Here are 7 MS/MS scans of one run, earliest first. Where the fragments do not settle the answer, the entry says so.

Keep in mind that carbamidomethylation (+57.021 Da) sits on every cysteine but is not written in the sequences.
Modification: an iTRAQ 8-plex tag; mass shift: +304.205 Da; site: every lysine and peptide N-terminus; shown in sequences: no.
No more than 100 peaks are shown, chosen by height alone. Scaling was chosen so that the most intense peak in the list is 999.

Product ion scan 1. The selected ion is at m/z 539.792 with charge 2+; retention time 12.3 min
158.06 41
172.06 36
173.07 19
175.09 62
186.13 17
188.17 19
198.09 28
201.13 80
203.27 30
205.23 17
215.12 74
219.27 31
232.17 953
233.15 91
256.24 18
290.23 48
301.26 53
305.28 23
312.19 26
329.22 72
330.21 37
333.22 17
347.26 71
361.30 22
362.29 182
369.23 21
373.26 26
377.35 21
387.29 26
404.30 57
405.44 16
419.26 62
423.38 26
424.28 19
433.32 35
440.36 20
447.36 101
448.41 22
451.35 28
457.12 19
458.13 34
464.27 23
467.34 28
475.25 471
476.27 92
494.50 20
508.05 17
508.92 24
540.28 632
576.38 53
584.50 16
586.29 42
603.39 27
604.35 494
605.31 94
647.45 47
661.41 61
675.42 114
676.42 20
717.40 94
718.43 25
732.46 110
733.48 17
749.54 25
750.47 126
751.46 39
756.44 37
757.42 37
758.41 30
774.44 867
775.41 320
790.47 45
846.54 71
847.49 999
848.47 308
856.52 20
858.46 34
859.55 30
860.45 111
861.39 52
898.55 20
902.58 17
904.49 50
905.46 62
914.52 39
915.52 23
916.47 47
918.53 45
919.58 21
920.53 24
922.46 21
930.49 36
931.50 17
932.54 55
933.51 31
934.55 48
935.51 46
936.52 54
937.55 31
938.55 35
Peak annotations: y1 = 175.09 | y2-NH3 = 215.12 | y2 = 232.17 | y3-H2O = 329.22 | y3 = 347.26 | b1 = 362.29 | y4 = 404.30 | y4 iso1 = 405.44 | a2 = 447.36 | y5 = 475.25 | y5 iso1 = 476.27 | a3 = 576.38 | y6 or b3 = 604.35 | a4 = 647.45 | b4 = 675.42 | b4 iso1 = 676.42 | y7 = 717.40 | y7 iso1 = 718.43 | b5 = 732.46 | b5 iso1 = 733.48 | b6 = 847.49 | b6 iso1 = 848.47 | b7 = 904.49
Rank 1: GLEAGN[Deamidated]GR (confidence 0.99)
Matched intensity: 50%; Order not shown by the fragments: L2-E3

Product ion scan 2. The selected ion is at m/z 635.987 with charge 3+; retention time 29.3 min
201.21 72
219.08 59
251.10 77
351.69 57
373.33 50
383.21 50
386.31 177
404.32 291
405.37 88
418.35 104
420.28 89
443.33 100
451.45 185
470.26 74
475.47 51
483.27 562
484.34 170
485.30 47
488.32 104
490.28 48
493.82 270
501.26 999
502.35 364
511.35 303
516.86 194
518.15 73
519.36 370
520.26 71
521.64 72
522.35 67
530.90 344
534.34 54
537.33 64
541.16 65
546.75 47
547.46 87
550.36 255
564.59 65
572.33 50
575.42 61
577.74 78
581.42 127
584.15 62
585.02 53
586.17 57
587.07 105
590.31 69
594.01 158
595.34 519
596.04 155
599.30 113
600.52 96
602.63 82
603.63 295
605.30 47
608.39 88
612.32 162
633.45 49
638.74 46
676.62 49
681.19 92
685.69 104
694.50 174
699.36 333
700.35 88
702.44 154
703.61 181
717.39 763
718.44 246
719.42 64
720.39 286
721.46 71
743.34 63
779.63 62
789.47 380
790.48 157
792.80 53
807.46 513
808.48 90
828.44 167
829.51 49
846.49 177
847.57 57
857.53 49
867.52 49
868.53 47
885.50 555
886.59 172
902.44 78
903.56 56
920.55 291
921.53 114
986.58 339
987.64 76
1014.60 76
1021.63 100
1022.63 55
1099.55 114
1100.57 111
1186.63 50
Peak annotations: y3-H2O = 386.31 | b1 or y3 = 404.32 | y8(2+) = 443.33 | y4-H2O = 483.27 | y4-H2O iso1 = 484.34 | y9(2+) = 493.82 | y4 = 501.26 | y4 iso1 = 502.35 | b7(2+) = 511.35 | b2 = 519.36 | b2 iso1 = 520.26 | b8-H2O(2+) = 530.90 | y10(2+) = 550.36 | y11(2+) = 594.01 | b9(2+) = 595.34 | a3 = 605.30 | y5-H2O = 612.32 | b3 = 633.45 | y13(2+) or b11-H2O(2+) = 694.50 | y6-H2O = 699.36 | b4-H2O = 702.44 | b11(2+) = 703.61 | y6 = 717.39 | y6 iso1 = 718.44 | b4 = 720.39 | b4 iso1 = 721.46 | b5-H2O = 789.47 | b5 = 807.46 | b5 iso1 = 808.48 | y7 = 828.44 | y7 iso1 = 829.51 | y8 = 885.50 | y8 iso1 = 886.59 | b6 = 920.55 | b6 iso1 = 921.53 | y9 = 986.58 | y9 iso1 = 987.64 | b7 = 1021.63 | b7 iso1 = 1022.63 | y10 = 1099.55 | y11 = 1186.63
Rank 1: VDNSSLTGE[Dehydrated]SEPQTR (confidence 0.35) or VDNSSLT[Dehydrated]GESEPQTR (confidence 0.30)

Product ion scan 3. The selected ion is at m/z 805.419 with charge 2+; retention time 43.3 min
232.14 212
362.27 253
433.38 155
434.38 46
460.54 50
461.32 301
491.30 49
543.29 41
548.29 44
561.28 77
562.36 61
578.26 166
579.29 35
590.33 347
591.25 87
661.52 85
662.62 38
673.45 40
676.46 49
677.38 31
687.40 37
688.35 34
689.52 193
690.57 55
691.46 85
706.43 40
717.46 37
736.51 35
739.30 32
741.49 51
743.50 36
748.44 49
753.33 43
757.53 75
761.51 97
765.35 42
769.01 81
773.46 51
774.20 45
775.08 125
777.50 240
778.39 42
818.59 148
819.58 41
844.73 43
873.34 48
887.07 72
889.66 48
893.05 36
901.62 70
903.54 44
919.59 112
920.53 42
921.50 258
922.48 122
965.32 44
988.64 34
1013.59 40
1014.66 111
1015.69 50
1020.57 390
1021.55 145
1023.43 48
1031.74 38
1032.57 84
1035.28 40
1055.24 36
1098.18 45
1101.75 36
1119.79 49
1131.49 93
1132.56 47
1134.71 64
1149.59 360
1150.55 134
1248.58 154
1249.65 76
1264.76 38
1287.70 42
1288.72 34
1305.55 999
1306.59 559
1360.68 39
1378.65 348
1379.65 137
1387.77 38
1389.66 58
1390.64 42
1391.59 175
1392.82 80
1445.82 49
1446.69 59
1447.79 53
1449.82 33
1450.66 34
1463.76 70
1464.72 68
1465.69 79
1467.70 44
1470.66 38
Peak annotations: y2 = 232.14 | b1 = 362.27 | a2 = 433.38 | b2 = 461.32 | y5 = 491.30 | y6-NH3 = 561.28 | y6 = 578.26 | y6 iso1 = 579.29 | b3 = 590.33 | b3 iso1 = 591.25 | a4 = 661.52 | y7-H2O = 673.45 | b4 = 689.52 | b4 iso1 = 690.57 | y7 = 691.46 | b5 = 818.59 | b5 iso1 = 819.58 | b6-H2O = 901.62 | y9-H2O = 903.54 | b6 = 919.59 | b6 iso1 = 920.53 | y9 = 921.50 | y9 iso1 = 922.48 | b7-H2O = 1014.66 | y10 = 1020.57 | y10 iso1 = 1021.55 | b7 = 1032.57 | b8 = 1119.79 | y11-H2O = 1131.49 | y11 = 1149.59 | y11 iso1 = 1150.55 | y12 = 1248.58 | y12 iso1 = 1249.65 | b11-H2O = 1360.68 | b11 = 1378.65 | b11 iso1 = 1379.65
Rank 1: GVQ[Deamidated]VETISSGDGR (confidence 0.99)
Matched intensity: 51%; Order not shown by the fragments: S9-D11, G12-R13

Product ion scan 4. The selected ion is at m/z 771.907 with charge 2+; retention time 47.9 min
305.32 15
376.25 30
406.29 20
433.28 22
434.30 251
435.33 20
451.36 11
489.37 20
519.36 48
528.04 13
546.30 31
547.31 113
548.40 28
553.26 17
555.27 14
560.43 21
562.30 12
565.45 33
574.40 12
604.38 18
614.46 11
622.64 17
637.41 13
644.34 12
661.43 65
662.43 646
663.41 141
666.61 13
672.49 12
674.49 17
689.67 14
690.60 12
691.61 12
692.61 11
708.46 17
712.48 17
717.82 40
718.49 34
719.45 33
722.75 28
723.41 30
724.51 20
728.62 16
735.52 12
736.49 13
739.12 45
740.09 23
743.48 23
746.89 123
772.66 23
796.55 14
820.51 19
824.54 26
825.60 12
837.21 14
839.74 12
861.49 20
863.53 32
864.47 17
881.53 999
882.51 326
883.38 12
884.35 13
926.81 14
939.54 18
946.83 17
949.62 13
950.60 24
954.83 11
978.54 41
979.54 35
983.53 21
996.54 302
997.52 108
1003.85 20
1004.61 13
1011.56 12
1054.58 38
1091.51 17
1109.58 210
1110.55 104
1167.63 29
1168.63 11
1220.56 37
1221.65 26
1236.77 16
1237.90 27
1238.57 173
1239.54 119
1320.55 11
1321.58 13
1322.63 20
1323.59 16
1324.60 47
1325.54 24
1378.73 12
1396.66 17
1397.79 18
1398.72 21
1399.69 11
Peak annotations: y4 = 376.25 | b1 = 434.30 | b1 iso1 = 435.33 | y5 = 489.37 | a2 = 519.36 | b2 = 547.31 | b2 iso1 = 548.40 | y6 = 560.43 | b3 = 662.43 | b3 iso1 = 663.41 | b4 = 719.45 | y7 = 723.41 | y8 = 824.54 | y8 iso1 = 825.60 | y9-H2O = 863.53 | y9 = 881.53 | y9 iso1 = 882.51 | y10-H2O = 978.54 | b6 = 983.53 | y10 = 996.54 | y10 iso1 = 997.52 | b7 = 1054.58 | y11 = 1109.58 | y11 iso1 = 1110.55 | b8 = 1167.63 | b8 iso1 = 1168.63
Rank 1: ELN[Deamidated]GTYAISGGR (confidence 0.99)
Matched intensity: 67%; Order not shown by the fragments: S9-R12

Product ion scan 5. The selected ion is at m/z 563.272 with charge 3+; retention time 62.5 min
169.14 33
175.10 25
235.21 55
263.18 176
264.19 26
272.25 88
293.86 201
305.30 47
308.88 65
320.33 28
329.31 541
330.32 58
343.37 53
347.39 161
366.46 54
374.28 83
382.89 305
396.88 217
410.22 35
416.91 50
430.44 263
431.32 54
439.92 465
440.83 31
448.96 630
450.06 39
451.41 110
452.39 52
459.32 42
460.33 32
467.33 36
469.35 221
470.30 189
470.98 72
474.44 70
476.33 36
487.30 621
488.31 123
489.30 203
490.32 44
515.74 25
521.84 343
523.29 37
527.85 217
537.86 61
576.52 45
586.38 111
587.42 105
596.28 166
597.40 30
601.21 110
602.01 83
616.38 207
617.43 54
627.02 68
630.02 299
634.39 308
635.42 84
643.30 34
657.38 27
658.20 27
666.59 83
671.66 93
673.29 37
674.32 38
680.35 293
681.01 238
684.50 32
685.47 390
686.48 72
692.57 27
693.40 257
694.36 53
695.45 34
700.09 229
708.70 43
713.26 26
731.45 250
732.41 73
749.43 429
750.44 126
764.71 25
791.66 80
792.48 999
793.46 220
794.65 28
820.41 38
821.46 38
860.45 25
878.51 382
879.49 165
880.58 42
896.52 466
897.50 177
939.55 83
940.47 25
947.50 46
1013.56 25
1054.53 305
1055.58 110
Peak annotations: y1 = 175.10 | y2 = 272.25 | y3 = 329.31 | b3(2+) = 347.39 | b4(2+) = 396.88 | y4 = 430.44 | y4 iso1 = 431.32 | y8-H2O(2+) = 439.92 | y8(2+) = 448.96 | y5-H2O = 469.35 | y5 = 487.30 | y5 iso1 = 488.31 | y9-H2O(2+) = 489.30 | b6(2+) = 527.85 | b7(2+) = 601.21 | y6-H2O = 616.38 | y6-H2O iso1 = 617.43 | b8(2+) = 630.02 | y6 = 634.39 | y6 iso1 = 635.42 | b9(2+) = 680.35 | b3 = 693.40 | b3 iso1 = 694.36 | b10-H2O(2+) = 700.09 | y7-H2O = 731.45 | y7 = 749.43 | y7 iso1 = 750.44 | b4 = 792.48 | b4 iso1 = 793.46 | y8 = 896.52 | y8 iso1 = 897.50 | b5 = 939.55 | b5 iso1 = 940.47 | b6 = 1054.53 | b6 iso1 = 1055.58
Rank 1: CDP[Oxidation]VFDFGTGPR (confidence 0.60)

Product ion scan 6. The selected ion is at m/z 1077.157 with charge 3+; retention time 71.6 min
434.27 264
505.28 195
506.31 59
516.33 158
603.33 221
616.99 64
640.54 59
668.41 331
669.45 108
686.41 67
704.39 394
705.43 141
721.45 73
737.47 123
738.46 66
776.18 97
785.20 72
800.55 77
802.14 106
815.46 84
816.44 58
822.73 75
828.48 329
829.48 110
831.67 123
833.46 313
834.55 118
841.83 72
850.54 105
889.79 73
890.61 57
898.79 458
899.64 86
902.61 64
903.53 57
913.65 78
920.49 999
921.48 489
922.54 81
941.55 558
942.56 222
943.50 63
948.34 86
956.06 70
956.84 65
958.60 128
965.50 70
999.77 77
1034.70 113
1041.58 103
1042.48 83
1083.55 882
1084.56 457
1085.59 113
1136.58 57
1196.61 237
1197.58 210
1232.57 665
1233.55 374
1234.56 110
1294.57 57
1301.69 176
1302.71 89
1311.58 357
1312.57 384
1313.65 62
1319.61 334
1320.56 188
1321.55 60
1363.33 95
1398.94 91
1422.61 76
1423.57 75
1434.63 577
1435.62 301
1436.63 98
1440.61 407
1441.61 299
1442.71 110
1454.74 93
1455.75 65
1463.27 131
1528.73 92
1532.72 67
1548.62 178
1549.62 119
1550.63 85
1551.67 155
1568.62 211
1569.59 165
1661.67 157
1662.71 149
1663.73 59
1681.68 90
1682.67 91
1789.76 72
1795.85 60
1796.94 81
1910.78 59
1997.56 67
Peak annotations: b1 = 434.27 | b2 = 505.28 | b2 iso1 = 506.31 | y4 = 516.33 | y5 = 603.33 | a3 = 640.54 | b3 = 668.41 | b3 iso1 = 669.45 | y6-H2O = 686.41 | y6 = 704.39 | y6 iso1 = 705.43 | y7-H2O = 815.46 | b4 = 828.48 | b4 iso1 = 829.48 | y7 = 833.46 | y7 iso1 = 834.55 | y15(2+) = 898.79 | y8 = 920.49 | y8 iso1 = 921.48 | b5 = 941.55 | b5 iso1 = 942.56 | y16(2+) = 956.06 | y17(2+) = 999.77 | a6 = 1041.58 | y9 = 1083.55 | y9 iso1 = 1084.56 | y10 = 1196.61 | y10 iso1 = 1197.58 | b7 = 1232.57 | b7 iso1 = 1233.55 | y11-NH3 = 1294.57 | b8-H2O = 1301.69 | b8-H2O iso1 = 1302.71 | y11 = 1311.58 | b8 = 1319.61 | b8 iso1 = 1320.56 | y22(2+) = 1363.33 | y23(2+) = 1398.94 | y12-H2O = 1422.61 | y12-H2O iso1 = 1423.57 | b9 = 1434.63 | b9 iso1 = 1435.62 | y12 = 1440.61 | y12 iso1 = 1441.61 | b22(2+) = 1454.74 | b10 = 1548.62 | b10 iso1 = 1549.62 | y13-NH3 = 1551.67 | y13 = 1568.62 | y13 iso1 = 1569.59 | b11 = 1661.67 | b11 iso1 = 1662.71 | y14 = 1681.68 | y14 iso1 = 1682.67 | b12 = 1789.76 | y15 = 1795.85 | y15 iso1 = 1796.94 | y16 = 1910.78
Rank 1: EAYCLQYSN[Deamidated]NLQEDIYSETSGHFR (confidence 0.85) or EAYCLQYSNN[Deamidated]LQEDIYSETSGHFR (confidence 0.10)
Matched intensity: 78%; Order not shown by the fragments: Q6-Y7, G21-H22, F23-R24

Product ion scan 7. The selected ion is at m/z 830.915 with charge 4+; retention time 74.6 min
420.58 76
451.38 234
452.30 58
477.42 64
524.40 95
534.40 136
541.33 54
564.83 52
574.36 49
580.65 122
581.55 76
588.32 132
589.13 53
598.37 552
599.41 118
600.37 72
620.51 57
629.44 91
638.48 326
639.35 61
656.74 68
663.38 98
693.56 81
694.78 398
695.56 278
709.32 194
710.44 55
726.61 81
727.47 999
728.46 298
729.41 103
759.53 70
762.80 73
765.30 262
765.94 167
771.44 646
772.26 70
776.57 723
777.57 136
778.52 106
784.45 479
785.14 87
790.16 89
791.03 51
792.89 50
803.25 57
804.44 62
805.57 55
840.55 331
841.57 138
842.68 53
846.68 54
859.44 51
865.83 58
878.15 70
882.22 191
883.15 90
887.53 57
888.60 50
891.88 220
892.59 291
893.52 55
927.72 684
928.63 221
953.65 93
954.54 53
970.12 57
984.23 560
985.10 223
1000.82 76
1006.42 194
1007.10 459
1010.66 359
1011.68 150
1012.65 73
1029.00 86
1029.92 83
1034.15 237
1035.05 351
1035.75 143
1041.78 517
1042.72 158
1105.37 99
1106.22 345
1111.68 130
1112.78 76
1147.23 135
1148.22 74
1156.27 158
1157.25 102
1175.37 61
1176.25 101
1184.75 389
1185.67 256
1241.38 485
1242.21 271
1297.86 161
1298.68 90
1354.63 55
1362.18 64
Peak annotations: y1 = 451.38 | y1 iso1 = 452.30 | b7(2+) = 524.40 | y2 = 598.37 | y2 iso1 = 599.41 | y8(2+) = 620.51 | b9(2+) = 638.48 | b4 = 693.56 | y3 = 727.47 | y3 iso1 = 728.46 | b11(2+) = 776.57 | y4 = 840.55 | y4 iso1 = 841.57 | b6 = 887.53 | b13(2+) = 891.88 | b14(2+) = 927.72 | y5 = 953.65 | y5 iso1 = 954.54 | b15(2+) = 984.23 | y6 = 1010.66 | y6 iso1 = 1011.68 | b16(2+) = 1041.78 | y7 = 1111.68 | y7 iso1 = 1112.78 | b18-H2O(2+) = 1147.23 | b18(2+) = 1156.27 | b19(2+) = 1184.75 | b20(2+) = 1241.38 | b21(2+) = 1297.86 | b22(2+) = 1362.18
Rank 1: TATN[Deamidated]GHCIDIYACALDQTGLLEM[Oxidation]K (confidence 0.90)
Matched intensity: 46%; Order not shown by the fragments: T1-N4, G5-H6, I8-D9, I10-Y11, A12-C13

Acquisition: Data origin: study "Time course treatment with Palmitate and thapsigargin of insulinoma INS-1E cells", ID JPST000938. Organism: Rattus rattus. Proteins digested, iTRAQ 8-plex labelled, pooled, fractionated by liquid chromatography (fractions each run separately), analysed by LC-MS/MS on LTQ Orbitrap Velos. Sample details: material: INS-1E insulinoma cells; strain: INS-1E. The sample was digested using trypsin. Acquisition: CID on LTQ Orbitrap Velos. Fragment masses are of low resolution, good to about 0.5 m/z.